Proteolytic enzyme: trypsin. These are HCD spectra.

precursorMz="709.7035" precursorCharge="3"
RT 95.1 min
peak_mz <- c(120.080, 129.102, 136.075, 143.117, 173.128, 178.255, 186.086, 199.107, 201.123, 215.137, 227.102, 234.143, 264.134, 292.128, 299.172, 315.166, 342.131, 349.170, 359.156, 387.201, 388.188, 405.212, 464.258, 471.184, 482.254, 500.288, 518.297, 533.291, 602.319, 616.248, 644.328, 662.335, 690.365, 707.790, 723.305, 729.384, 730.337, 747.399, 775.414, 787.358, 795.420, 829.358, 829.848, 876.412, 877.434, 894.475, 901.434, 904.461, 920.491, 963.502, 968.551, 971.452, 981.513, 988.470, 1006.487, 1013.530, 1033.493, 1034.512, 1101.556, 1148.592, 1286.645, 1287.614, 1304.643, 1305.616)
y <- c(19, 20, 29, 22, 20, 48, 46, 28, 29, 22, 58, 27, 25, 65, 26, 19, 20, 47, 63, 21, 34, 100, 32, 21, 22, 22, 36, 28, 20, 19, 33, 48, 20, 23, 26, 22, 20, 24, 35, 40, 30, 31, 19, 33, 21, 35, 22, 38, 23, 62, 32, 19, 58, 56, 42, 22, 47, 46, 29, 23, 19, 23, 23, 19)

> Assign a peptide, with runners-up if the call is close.
1. AAIAHPSFVSIEEIEAIDSK (prob. 99%)

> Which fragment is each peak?
120.080 [imm. F] | 129.102 [y1-H2O] | 234.143 [y2] | 349.170 [y3] | 464.258 [b5] | 482.254 [b10-H2O++] | 533.291 [y5] | 644.328 [y6-H2O] | 662.335 [y6] | 775.414 [y7] | 795.420 [b8] | 894.475 [b9] | 904.461 [y8] | 963.502 [b10-H2O] | 981.513 [b10] | 1033.493 [y9]